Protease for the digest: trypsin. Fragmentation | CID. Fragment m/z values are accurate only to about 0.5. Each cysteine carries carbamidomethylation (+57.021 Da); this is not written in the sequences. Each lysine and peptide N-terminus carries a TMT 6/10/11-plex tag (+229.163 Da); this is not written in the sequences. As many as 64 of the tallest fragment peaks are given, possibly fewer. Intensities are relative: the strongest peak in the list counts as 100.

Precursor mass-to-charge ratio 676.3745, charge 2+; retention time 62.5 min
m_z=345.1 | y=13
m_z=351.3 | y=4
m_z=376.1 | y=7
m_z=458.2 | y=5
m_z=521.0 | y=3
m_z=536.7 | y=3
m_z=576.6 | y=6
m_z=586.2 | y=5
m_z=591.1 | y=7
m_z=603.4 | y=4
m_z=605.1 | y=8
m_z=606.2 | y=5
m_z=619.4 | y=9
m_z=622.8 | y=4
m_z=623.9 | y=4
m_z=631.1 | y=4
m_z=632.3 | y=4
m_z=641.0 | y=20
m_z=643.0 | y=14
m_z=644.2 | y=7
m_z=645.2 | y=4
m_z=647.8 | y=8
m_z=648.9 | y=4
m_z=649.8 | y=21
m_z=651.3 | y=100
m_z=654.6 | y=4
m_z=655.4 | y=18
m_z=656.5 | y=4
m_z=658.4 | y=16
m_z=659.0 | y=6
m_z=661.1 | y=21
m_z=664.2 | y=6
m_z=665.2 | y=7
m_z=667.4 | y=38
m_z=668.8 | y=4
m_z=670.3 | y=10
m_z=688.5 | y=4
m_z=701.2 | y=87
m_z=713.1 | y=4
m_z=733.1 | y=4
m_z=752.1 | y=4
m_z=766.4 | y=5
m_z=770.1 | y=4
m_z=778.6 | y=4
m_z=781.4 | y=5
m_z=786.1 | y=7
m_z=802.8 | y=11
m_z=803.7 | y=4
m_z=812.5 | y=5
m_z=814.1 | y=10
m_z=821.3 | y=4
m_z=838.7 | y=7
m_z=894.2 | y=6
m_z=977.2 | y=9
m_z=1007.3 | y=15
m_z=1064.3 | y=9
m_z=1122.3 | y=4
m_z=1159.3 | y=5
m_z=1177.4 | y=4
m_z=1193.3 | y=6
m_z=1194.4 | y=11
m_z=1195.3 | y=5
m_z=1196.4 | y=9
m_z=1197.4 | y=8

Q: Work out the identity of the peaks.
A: 651.3 y5 | 766.4 y6 +D | 894.2 y7 +Q | 1007.3 y8 +I | 345.1 b1 +D | 458.2 b2 +I | 586.2 b3 +Q | 701.2 b4 +D | 814.1 b5 +I | 977.2 b6 +Y | 1064.3 b7 +S | 1177.4 b8 +I | 521.0 y4-NH3 | 667.4 precursor-H2O++

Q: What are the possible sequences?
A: DIQDIYSIR
Reliability: near certain, 99%
Runners-up: none